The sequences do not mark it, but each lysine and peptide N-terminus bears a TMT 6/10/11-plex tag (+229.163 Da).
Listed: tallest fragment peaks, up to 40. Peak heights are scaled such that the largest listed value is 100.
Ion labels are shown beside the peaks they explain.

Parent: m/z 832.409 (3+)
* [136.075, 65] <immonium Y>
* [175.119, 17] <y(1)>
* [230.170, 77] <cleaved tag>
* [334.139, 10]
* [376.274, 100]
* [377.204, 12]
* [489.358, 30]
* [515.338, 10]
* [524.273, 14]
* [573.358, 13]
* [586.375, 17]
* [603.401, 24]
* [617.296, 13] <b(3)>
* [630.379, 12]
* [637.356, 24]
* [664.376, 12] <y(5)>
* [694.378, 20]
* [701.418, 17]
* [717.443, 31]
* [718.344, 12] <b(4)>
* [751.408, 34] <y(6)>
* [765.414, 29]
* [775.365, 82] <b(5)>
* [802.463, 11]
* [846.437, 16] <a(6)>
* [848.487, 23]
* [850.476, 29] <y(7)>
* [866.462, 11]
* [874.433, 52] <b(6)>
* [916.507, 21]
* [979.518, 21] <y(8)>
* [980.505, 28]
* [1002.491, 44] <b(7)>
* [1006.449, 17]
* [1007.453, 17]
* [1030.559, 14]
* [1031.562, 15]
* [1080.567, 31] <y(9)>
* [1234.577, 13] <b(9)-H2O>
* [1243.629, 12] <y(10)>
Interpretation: EEETGVQYSYTEVSTFQIR
Certainty: near certain
Modified residues: only the fixed ones
Elemental formula: C107[13C]4H168N25[15N]O39
Calculated monoisotopic mass: 2494.2067 Da
Explained intensity: 51%
Cleavages seen: 12 of 18
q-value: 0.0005
Taxon: Drosophila melanogaster
Order not fixed by the main ion series: E1-E3, Y8-S9, T15-I18

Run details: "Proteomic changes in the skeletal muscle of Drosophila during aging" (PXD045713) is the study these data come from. The sample analysed here came from Drosophila melanogaster. Sample details: run type: fraction series; strain: w1118; material: thorax (skeletal muscle), male; mixed conditions: age 1 week and 8 weeks; fraction: 4. Digestion was done with trypsin. The spectra come from Orbitrap Fusion, and fragmentation was by HCD.